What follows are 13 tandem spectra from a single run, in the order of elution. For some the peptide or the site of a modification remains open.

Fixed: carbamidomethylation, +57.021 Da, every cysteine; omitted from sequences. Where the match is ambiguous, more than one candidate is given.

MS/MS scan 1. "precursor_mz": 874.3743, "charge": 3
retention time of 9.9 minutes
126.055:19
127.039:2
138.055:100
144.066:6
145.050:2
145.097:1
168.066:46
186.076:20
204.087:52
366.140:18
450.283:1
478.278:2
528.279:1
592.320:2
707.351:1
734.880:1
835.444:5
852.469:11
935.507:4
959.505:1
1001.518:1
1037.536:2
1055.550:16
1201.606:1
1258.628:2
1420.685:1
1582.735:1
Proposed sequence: GLIGHNN(HexNAc4Hex5Fuc1)K (prob. 90%)
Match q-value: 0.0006; Order not fixed by the main ion series: G1-H5, N7-K8
Annotated peaks: b5 = 478.278, b6 = 592.320, a5 = 450.283, HexNAc fragment = 138.055, HexNAc fragment = 144.066, HexNAc-2H2O = 168.066, HexNAc-H2O = 186.076, HexNAc = 204.087, HexHexNAc = 366.140, Y1^2 = 528.279, Y0 = 852.469, Y1 = 1055.550, Y1+Fuc = 1201.606, Y2 = 1258.628, Y3 = 1420.685, Y4 = 1582.735

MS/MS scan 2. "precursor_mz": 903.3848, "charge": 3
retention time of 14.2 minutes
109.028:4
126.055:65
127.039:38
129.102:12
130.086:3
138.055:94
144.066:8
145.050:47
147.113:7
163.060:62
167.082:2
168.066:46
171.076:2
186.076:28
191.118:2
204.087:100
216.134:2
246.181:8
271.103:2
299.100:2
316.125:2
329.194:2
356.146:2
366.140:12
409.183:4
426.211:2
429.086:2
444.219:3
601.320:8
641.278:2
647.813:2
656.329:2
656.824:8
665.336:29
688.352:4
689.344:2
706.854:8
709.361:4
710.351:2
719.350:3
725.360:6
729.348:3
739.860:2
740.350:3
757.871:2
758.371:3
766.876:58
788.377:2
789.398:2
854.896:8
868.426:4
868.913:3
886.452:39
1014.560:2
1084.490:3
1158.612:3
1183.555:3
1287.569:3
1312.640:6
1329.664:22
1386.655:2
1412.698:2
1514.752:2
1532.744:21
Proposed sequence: GN(HexNAc2Hex6)GSKPTSPEEVK (prob. 90%)
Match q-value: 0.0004; Order not fixed by the main ion series: G1-N2, G3-S4, P9-E11
Annotated peaks: y1 = 147.113, y2 = 246.181, y5 = 601.320, y6 = 688.352, y7 = 789.398, y8 = 886.452, y11 = 1158.612, b4 = 316.125, b5 = 444.219, b8 = 729.348, b11 = 1084.490, b12 = 1183.555, y1-18 = 129.102, y1-17 = 130.086, b4-17 = 299.100, b5-18 = 426.211, HexNAc fragment = 138.055, HexNAc fragment = 144.066, HexNAc-2H2O = 168.066, HexNAc-H2O = 186.076, HexNAc = 204.087, HexHexNAc = 366.140, Y0^2 = 665.336, Y1^2 = 766.876, Y0 = 1329.664, Y1 = 1532.744, int(SK) = 216.134, int(PEE) = 356.146, int(PTSPEE) = 641.278

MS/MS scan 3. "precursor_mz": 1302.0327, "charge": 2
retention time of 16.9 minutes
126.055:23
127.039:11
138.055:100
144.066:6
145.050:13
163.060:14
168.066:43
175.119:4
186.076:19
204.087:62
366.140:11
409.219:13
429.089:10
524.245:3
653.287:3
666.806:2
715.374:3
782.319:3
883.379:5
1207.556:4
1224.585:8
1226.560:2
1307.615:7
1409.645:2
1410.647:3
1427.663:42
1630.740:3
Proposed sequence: VN(HexNAc2Hex6)KTEEDYAR (prob. 90%)
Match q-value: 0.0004; Order not fixed by the main ion series: V1-K3, T4-E5, Y8-A9
Annotated peaks: y1 = 175.119, y3 = 409.219, y4 = 524.245, y5 = 653.287, y7 = 883.379, HexNAc fragment = 138.055, HexNAc fragment = 144.066, HexNAc-2H2O = 168.066, HexNAc-H2O = 186.076, HexNAc = 204.087, HexHexNAc = 366.140, Y0 = 1224.585, Y1 = 1427.663, Y2 = 1630.740

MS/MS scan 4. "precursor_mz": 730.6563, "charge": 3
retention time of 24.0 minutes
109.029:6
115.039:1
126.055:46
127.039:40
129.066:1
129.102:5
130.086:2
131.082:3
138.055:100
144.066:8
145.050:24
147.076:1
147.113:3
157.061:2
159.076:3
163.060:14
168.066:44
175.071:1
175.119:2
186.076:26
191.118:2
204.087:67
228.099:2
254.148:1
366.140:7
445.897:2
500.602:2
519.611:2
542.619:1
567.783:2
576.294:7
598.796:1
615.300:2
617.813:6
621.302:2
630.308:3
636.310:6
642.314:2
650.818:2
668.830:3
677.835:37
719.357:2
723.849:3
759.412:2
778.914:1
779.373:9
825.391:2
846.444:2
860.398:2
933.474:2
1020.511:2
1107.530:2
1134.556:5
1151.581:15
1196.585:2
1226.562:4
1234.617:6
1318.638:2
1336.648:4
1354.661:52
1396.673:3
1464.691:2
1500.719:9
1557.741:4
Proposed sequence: ASSSFRPN(HexNAc2Hex3Fuc1)GTK (prob. 90%)
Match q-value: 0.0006; Order not fixed by the main ion series: A1-S2, S3-R6, P7-T10
Annotated peaks: y1 = 147.113, b2 = 159.076, b6 = 636.310, y1-18 = 129.102, y1-17 = 130.086, b3-18 = 228.099, a2 = 131.082, HexNAc fragment = 138.055, HexNAc fragment = 144.066, HexNAc-2H2O = 168.066, HexNAc-H2O = 186.076, HexNAc = 204.087, HexHexNAc = 366.140, Y0^2 = 576.294, Y1^2 = 677.835, Y2^2 = 779.373, Y3^2 = 860.398, Y0 = 1151.581, Y1 = 1354.661, Y1+Fuc = 1500.719, Y2 = 1557.741, int(SS-28) = 147.076, int(SS-18) = 157.061, int(SS) = 175.071

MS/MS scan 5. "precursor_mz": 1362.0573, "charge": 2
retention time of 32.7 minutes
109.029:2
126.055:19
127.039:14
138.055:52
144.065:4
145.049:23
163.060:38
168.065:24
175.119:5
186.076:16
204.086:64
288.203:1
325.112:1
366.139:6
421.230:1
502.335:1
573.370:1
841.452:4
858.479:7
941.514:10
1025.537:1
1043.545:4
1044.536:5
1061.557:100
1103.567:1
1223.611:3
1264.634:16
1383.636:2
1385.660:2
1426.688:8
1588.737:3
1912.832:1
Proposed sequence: NGN(HexNAc2Hex9)ATLLR (prob. 90%)
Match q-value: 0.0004; Order not fixed by the main ion series: N1-N3, T5-L6
Annotated peaks: y1 = 175.119, y2 = 288.203, y4 = 502.335, y5 = 573.370, HexNAc fragment = 138.055, HexNAc fragment = 144.065, HexNAc-2H2O = 168.065, HexNAc-H2O = 186.076, HexNAc = 204.086, HexHexNAc = 366.139, Y0 = 858.479, Y1 = 1061.557, Y2 = 1264.634, Y3 = 1426.688, Y4 = 1588.737

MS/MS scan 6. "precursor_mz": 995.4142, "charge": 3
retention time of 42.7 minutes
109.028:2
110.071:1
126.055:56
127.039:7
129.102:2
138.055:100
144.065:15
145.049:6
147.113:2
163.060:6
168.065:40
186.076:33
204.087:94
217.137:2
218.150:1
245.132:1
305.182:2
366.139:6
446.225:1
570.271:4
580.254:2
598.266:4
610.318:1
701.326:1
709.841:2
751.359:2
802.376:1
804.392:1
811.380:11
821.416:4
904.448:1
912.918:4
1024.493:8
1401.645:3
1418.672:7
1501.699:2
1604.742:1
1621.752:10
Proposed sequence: IMESHPNGTFSAK plus an N-glycan near 1566 Da; its composition is open (prob. 90%)
Annotated peaks: y1 = 147.113, y2 = 218.150, y3 = 305.182, y6 = 610.318, y8 = 821.416, b2 = 245.132, b5 = 598.266, y1-18 = 129.102, y8-17 = 804.392, b5-18 = 580.254, a2 = 217.137, a5 = 570.271, HexNAc fragment = 138.055, HexNAc fragment = 144.065, HexNAc-2H2O = 168.065, HexNAc-H2O = 186.076, HexNAc = 204.087, HexHexNAc = 366.139, Y0^2 = 709.841, Y1^2 = 811.380, Y2^2 = 912.918, Y0 = 1418.672, Y1 = 1621.752, H immonium = 110.071

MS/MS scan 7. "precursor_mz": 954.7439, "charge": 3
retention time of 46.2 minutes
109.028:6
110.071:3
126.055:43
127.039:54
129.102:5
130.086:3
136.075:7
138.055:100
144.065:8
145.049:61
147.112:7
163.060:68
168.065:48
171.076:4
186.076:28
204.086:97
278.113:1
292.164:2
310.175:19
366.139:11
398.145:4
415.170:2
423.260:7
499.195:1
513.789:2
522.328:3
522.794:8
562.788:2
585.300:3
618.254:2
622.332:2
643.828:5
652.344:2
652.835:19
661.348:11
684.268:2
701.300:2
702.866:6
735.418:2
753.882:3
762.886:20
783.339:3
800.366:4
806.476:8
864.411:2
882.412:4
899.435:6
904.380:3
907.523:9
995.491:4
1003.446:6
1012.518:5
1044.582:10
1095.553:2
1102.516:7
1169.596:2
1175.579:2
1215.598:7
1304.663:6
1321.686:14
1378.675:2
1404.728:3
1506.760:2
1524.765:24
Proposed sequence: YN(HexNAc2Hex7)HTGQVVIYK (prob. 90%)
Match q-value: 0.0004; Order not fixed by the main ion series: Y1-N2, G5-Q6
Annotated peaks: y1 = 147.112, y2 = 310.175, y3 = 423.260, y4 = 522.328, y7 = 806.476, y8 = 907.523, y9 = 1044.582, y9^2 = 522.794, b2 = 278.113, b3 = 415.170, b6 = 701.300, b7 = 800.366, b8 = 899.435, b9 = 1012.518, b10 = 1175.579, y1-18 = 129.102, y1-17 = 130.086, y2-18 = 292.164, y9-18^2 = 513.789, b3-17 = 398.145, b4-17 = 499.195, b6-17 = 684.268, b7-17 = 783.339, b8-17 = 882.412, b9-17 = 995.491, HexNAc fragment = 138.055, HexNAc fragment = 144.065, HexNAc-2H2O = 168.065, HexNAc-H2O = 186.076, HexNAc = 204.086, HexHexNAc = 366.139, Y0^2 = 661.348, Y1^2 = 762.886, Y0 = 1321.686, Y1 = 1524.765, H immonium = 110.071, Y immonium = 136.075

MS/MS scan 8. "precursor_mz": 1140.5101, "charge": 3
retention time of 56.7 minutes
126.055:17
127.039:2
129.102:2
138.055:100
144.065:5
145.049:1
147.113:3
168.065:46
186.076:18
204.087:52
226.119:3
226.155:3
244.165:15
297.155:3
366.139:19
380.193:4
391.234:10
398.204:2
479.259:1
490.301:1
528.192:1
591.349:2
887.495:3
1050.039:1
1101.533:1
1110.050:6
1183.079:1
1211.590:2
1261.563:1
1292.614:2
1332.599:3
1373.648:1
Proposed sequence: RSN(HexNAc3Hex4Fuc1)STPATNEAPQATVFPK (prob. 90%)
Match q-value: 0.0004; Order not fixed by the main ion series: R1-A11, P12-A14
Annotated peaks: y1 = 147.113, y2 = 244.165, y3 = 391.234, y4 = 490.301, y5 = 591.349, y8 = 887.495, y1-18 = 129.102, y2-18 = 226.155, HexNAc fragment = 138.055, HexNAc fragment = 144.065, HexNAc-2H2O = 168.065, HexNAc-H2O = 186.076, HexNAc = 204.087, HexHexNAc = 366.139, Hex2HexNAc = 528.192, Y1^2 = 1110.050, Y1+Fuc^2 = 1183.079, Y2^2 = 1211.590, Y3^2 = 1292.614, Y4^2 = 1373.648, int(PQ) = 226.119, int(APQ) = 297.155, int(PQAT) = 398.204

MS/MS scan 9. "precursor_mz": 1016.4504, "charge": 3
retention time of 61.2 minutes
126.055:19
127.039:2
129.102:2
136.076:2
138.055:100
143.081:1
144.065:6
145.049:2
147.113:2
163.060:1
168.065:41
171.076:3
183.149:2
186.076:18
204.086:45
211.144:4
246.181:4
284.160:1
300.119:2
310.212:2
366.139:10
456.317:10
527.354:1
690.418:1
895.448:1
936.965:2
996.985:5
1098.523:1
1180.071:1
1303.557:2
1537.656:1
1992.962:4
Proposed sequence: NPCN(HexNAc3Hex4)ITREDYAPLVK (prob. 90%)
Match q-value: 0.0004; Order not fixed by the main ion series: N1-D9, P12-L13
Annotated peaks: y1 = 147.113, y2 = 246.181, y4 = 456.317, y5 = 527.354, y6 = 690.418, y1-18 = 129.102, HexNAc fragment = 138.055, HexNAc fragment = 144.065, HexNAc-2H2O = 168.065, HexNAc-H2O = 186.076, HexNAc = 204.086, HexHexNAc = 366.139, Y0^2 = 895.448, Y1^2 = 996.985, Y2^2 = 1098.523, Y1 = 1992.962, int(PL-28) = 183.149, int(PL) = 211.144, int(PLV) = 310.212, Y immonium = 136.076

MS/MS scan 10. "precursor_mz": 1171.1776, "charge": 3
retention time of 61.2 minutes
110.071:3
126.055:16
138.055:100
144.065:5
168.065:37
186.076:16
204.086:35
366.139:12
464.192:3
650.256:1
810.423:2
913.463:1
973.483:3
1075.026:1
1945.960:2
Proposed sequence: no peptide assigned

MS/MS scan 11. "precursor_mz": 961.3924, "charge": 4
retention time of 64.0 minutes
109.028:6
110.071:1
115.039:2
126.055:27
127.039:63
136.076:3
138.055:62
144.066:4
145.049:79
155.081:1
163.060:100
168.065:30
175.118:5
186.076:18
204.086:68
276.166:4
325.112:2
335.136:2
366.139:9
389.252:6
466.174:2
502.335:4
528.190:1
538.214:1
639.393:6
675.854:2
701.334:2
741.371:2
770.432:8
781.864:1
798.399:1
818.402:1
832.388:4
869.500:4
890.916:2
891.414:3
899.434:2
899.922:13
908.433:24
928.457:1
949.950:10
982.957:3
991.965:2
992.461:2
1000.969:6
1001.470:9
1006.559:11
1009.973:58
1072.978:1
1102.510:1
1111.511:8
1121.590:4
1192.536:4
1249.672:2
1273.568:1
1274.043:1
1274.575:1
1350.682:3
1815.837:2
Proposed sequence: YGN(HexNAc2Hex10)MTQDHVMHLLTR (prob. 90%)
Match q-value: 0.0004; Order not fixed by the main ion series: Y1-G2, T5-Q6
Annotated peaks: y1 = 175.118, y2 = 276.166, y3 = 389.252, y4 = 502.335, y5 = 639.393, y6 = 770.432, y7 = 869.500, y8 = 1006.559, y9 = 1121.590, y11 = 1350.682, y11^2 = 675.854, y12^2 = 741.371, y13^2 = 798.399, b3 = 335.136, b4 = 466.174, HexNAc fragment = 138.055, HexNAc fragment = 144.066, HexNAc-2H2O = 168.065, HexNAc-H2O = 186.076, HexNAc = 204.086, HexHexNAc = 366.139, Hex2HexNAc = 528.190, Y0^2 = 908.433, Y1^2 = 1009.973, Y2^2 = 1111.511, Y3^2 = 1192.536, Y4^2 = 1273.568, H immonium = 110.071, Y immonium = 136.076

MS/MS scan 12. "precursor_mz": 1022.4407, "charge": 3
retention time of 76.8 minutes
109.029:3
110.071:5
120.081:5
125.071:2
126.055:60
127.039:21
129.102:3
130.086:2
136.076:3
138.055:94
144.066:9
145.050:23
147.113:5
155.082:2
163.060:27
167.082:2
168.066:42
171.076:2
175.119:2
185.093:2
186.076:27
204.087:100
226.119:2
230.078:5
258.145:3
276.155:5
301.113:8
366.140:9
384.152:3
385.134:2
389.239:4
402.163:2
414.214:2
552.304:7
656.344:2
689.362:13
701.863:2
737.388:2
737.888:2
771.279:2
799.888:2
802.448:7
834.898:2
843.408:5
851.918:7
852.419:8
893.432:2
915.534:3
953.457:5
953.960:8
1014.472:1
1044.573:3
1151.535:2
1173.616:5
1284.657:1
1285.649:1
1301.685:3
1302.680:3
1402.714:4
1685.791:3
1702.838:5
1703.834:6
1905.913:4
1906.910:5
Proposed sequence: DNATQEEILHYLEK plus an N-glycan near 1362 Da; its composition is open (prob. 90%)
Annotated peaks: y1 = 147.113, y2 = 276.155, y3 = 389.239, y4 = 552.304, y5 = 689.362, y6 = 802.448, y7 = 915.534, y8 = 1044.573, y9 = 1173.616, y10 = 1301.685, y11 = 1402.714, y11^2 = 701.863, y12^2 = 737.388, b2 = 230.078, b3 = 301.113, b4 = 402.163, b9 = 1014.472, b10 = 1151.535, y1-18 = 129.102, y1-17 = 130.086, y2-18 = 258.145, y10-17 = 1284.657, b4-18 = 384.152, b4-17 = 385.134, b7-17 = 771.279, HexNAc fragment = 138.055, HexNAc fragment = 144.066, HexNAc-2H2O = 168.066, HexNAc-H2O = 186.076, HexNAc = 204.087, HexHexNAc = 366.140, Y0^2 = 851.918, Y1^2 = 953.457, Y0 = 1702.838, Y1 = 1905.913, int(LHY) = 414.214, H immonium = 110.071, Y immonium = 136.076, y12^2 13C = 737.888, Y0^2 13C = 852.419, Y1^2 13C = 953.960, y10 13C = 1302.680, Y0 13C = 1703.834, Y1 13C = 1906.910

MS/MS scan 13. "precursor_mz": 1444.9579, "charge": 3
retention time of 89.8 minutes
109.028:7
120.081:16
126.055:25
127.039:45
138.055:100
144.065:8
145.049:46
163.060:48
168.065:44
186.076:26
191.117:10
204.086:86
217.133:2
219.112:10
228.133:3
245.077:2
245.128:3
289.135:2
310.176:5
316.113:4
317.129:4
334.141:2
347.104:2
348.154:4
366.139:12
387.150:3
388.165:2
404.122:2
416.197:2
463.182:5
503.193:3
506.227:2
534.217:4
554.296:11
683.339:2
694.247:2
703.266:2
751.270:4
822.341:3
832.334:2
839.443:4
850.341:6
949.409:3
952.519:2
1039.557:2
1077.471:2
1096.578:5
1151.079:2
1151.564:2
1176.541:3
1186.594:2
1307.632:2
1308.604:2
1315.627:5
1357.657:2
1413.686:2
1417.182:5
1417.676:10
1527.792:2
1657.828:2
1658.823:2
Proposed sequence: FAEDACGVVQVMLN(HexNAc2Hex8)GSLREPFYK (prob. 90%)
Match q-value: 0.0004; Order not fixed by the main ion series: F1-A2, M12-N14, P20-F21, Y22-K23
Annotated peaks: y2 = 310.176, y4 = 554.296, y5 = 683.339, y6 = 839.443, y7 = 952.519, y8 = 1039.557, y9 = 1096.578, b2 = 219.112, b3 = 348.154, b4 = 463.182, b5 = 534.217, b6 = 694.247, b7 = 751.270, b8 = 850.341, b9 = 949.409, b10 = 1077.471, b11 = 1176.541, b8-18 = 832.334, a2 = 191.117, a5 = 506.227, a8 = 822.341, HexNAc fragment = 138.055, HexNAc fragment = 144.065, HexNAc-2H2O = 168.065, HexNAc-H2O = 186.076, HexNAc = 204.086, HexHexNAc = 366.139, Y0^2 = 1315.627, Y1^2 = 1417.182, int(PF-28) = 217.133, int(VQ) = 228.133, int(ED) = 245.077, int(PF) = 245.128, int(AED) = 316.113, int(CGV) = 317.129, int(DAC) = 347.104, int(AEDA) = 387.150, int(ACGV) = 388.165, int(DACG) = 404.122, int(CGVV) = 416.197, F immonium = 120.081, Y1^2 13C = 1417.676

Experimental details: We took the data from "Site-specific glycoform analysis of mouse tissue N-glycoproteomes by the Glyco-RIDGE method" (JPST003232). The sample was taken from Mus musculus. The study maps site-specific N-glycoforms across six mouse tissues (kidney, liver, pancreas, spleen, stomach, testis) to compare glycan heterogeneity between tissues. It uses an MS1-based glycopeptide detection method (Glyco-RIDGE). Glycopeptides were desialylated and some were fractionated on reversed-phase (ODS) before LC-MS. Recorded for this sample: material: spleen. Protease used: trypsin. Instrument for these spectra: LTQ Orbitrap Velos.